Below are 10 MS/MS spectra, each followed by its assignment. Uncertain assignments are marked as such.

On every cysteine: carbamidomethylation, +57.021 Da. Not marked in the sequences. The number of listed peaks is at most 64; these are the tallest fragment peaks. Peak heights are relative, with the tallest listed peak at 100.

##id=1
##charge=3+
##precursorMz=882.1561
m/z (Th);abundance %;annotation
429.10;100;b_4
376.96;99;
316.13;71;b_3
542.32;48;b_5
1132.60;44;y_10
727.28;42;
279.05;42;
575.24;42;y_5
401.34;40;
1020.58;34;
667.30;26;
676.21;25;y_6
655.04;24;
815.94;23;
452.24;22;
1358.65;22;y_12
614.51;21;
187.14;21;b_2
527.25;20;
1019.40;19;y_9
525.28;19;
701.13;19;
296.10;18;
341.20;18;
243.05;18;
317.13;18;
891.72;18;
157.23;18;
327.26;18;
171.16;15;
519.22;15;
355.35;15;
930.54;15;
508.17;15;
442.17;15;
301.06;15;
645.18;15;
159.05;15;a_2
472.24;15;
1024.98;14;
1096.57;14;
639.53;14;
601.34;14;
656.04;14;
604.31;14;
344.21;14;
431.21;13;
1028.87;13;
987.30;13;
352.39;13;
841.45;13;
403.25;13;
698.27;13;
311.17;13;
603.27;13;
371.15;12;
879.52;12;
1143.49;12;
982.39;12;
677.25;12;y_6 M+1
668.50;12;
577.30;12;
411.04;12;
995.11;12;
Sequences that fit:
#1 SVEIIPTATSSISLLLTEITADLEK: probable, 90%
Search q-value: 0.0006

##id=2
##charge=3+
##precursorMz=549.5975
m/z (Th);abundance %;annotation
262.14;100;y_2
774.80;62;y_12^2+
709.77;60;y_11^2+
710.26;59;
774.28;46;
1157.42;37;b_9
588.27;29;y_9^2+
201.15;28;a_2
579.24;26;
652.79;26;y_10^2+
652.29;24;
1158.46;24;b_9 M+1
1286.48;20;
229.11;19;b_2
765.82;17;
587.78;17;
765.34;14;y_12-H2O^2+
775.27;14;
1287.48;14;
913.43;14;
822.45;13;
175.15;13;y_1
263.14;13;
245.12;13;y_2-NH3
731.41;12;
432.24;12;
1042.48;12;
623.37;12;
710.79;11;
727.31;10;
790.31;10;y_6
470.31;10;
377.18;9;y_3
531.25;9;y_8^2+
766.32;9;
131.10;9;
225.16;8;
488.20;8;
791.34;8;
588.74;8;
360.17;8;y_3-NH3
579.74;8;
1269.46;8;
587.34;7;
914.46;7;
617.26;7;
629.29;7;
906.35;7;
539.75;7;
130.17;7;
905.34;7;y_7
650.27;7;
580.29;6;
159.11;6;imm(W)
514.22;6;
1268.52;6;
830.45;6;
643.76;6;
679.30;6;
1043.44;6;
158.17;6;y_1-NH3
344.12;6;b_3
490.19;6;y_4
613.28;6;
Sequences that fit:
#1 VEDELRDNWIDSR: secure, 98%
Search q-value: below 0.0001

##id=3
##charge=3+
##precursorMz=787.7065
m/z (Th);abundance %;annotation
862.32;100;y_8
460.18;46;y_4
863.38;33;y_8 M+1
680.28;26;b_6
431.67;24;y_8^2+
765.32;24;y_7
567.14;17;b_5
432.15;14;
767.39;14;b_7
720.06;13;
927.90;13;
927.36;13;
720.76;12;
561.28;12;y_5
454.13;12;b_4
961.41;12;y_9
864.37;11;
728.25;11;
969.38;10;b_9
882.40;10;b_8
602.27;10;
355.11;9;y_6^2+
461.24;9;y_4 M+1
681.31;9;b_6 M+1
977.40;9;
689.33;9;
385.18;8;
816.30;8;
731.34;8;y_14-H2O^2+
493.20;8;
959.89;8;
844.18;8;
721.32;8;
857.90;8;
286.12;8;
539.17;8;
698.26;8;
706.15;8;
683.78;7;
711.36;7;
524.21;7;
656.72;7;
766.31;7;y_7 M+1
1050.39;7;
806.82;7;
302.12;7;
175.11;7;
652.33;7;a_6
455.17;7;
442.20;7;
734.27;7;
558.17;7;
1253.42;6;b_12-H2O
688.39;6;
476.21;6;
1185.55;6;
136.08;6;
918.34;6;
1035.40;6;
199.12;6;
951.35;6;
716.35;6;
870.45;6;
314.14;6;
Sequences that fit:
#1 GVHCLISDSTNSEVPGFTPSEK: secure, 99%
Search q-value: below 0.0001

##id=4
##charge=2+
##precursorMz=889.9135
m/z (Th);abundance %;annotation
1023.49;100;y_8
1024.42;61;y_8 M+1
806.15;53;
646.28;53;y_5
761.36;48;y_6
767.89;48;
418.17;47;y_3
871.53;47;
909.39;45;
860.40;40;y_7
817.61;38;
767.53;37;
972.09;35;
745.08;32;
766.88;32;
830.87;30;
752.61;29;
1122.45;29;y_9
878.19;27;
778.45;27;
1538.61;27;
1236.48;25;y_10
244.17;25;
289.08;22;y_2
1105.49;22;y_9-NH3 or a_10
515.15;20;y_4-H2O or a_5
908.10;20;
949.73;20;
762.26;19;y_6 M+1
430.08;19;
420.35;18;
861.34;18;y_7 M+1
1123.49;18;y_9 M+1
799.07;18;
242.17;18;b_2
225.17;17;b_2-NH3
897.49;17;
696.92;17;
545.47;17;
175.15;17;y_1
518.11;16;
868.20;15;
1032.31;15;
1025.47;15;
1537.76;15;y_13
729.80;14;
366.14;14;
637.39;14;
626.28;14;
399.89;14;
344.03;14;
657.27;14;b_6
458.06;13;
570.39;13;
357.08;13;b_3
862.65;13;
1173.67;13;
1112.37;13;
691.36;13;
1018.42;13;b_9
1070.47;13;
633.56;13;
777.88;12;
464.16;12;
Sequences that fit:
#1 IQDGENVYVDLDENR: secure, 99%
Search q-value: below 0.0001

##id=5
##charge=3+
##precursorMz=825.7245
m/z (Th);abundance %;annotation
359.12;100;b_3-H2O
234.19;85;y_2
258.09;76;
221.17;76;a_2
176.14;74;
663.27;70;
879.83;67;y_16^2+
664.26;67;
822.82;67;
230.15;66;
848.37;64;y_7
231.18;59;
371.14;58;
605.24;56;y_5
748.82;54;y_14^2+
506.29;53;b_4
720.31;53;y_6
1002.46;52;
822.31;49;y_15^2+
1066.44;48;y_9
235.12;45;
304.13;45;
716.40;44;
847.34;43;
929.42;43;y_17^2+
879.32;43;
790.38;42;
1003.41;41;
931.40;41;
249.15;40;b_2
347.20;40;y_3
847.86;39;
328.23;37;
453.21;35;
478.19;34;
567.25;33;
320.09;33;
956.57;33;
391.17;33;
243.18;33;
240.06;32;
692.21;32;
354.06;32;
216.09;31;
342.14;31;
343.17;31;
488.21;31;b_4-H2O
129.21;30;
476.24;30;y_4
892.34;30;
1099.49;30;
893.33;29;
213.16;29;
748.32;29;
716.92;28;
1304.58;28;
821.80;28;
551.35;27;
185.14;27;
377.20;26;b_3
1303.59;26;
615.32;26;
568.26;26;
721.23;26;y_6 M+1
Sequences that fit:
#1 FTQELVDFGASDVAM[Oxidation]KDEEISK: secure, 99%
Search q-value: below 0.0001

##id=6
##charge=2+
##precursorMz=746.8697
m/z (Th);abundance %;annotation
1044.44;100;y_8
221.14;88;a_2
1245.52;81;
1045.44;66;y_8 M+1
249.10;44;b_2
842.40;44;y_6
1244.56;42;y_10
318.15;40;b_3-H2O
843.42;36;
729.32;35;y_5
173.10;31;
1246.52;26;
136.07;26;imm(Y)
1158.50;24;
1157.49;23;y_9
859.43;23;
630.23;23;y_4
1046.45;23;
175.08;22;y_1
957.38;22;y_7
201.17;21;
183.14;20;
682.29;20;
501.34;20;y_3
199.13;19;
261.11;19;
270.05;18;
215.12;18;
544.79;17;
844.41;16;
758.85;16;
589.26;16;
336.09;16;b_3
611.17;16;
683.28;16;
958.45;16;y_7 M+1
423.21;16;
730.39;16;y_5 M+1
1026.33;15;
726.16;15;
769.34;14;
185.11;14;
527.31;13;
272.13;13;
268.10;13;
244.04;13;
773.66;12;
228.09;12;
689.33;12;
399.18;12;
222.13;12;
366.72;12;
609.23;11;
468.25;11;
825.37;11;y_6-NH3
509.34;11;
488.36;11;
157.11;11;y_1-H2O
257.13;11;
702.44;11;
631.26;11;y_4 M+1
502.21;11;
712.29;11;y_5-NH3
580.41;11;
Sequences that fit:
#1 TFSISDLVEYYR: secure, 99%
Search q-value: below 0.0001

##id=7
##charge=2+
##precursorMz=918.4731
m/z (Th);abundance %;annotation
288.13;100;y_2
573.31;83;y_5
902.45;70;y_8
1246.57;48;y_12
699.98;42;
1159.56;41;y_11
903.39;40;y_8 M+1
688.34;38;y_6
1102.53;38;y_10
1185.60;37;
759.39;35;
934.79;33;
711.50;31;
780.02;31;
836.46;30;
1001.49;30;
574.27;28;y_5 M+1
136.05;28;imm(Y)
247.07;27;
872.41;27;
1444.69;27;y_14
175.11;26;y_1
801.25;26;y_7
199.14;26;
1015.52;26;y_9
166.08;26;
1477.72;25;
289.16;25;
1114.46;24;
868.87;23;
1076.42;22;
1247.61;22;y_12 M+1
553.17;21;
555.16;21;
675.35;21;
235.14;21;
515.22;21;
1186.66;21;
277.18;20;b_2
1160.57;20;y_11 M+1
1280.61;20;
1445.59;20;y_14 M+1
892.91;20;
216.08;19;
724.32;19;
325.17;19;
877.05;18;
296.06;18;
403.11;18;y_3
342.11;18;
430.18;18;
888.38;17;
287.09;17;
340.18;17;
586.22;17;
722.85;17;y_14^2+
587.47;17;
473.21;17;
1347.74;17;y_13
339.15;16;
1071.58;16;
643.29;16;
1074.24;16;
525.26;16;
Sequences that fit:
#1 LYDPTSGSITIDGIDLR: secure, 99%
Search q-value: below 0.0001

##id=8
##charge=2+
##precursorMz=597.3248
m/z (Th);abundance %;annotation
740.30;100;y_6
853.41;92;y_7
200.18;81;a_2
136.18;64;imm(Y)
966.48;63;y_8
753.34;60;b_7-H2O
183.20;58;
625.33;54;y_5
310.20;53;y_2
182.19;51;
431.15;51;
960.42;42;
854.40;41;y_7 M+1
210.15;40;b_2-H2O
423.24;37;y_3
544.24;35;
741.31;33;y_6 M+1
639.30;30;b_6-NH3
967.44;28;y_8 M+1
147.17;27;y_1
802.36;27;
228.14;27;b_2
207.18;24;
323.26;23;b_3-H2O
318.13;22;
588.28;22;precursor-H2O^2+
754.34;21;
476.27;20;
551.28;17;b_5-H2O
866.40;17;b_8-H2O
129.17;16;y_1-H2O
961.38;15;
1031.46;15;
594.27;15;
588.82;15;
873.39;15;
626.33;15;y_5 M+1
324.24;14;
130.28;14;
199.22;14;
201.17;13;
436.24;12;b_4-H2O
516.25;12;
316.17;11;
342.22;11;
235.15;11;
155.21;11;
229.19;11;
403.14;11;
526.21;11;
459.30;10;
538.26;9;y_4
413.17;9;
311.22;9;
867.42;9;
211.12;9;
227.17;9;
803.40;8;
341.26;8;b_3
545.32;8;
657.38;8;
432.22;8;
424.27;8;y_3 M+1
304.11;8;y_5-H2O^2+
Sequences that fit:
#1 QVILDSDLYK: secure, 99%
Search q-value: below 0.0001

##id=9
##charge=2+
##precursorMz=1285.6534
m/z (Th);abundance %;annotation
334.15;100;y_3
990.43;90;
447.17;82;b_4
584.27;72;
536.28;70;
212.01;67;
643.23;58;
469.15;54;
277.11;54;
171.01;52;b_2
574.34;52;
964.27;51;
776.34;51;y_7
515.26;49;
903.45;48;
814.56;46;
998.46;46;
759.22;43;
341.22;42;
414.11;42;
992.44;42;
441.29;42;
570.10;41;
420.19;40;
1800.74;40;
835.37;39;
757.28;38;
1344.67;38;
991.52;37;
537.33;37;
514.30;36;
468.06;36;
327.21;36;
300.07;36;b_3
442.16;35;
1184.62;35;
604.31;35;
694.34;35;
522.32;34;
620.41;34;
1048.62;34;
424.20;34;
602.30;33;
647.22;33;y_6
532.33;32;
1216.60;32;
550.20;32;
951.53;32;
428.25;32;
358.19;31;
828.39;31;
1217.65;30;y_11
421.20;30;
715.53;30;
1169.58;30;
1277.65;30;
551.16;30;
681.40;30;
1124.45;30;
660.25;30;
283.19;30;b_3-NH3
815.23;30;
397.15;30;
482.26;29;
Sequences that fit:
#1 IGEFIPNPLEENSQLIEGQKDTV: probable, 90%
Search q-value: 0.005

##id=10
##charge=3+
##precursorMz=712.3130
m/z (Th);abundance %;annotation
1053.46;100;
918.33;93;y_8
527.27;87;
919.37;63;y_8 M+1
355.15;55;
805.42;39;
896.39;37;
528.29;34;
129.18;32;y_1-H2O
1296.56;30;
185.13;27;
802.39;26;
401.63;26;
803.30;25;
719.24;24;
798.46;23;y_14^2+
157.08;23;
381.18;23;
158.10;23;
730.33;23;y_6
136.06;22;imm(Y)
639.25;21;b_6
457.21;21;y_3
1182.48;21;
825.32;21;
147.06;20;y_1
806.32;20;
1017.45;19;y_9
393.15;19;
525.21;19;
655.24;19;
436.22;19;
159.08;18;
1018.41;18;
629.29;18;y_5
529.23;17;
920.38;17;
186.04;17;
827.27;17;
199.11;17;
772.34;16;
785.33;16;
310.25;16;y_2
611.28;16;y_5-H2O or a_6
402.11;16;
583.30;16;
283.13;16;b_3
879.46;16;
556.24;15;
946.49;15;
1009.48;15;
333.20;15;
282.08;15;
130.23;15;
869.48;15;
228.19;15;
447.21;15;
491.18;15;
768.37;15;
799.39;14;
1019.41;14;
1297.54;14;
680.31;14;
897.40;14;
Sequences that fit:
#1 NAPEQVSNMM[Oxidation]VGMTGDFYK: uncertain, 55%
#2 NAPEQVSNM[Oxidation]MVGMTGDFYK: uncertain, 45%
These differ only in where the modification sits.

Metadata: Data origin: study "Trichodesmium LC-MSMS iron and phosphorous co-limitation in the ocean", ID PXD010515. The sample analysed here came from Trichodesmium erythraeum IMS101. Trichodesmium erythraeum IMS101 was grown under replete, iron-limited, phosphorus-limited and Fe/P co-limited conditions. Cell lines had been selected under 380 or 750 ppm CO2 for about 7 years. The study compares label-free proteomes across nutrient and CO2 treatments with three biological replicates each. Protease for the digest: trypsin. Which instrument? Orbitrap Fusion. Fragment masses are of low resolution, good to about 0.5 m/z.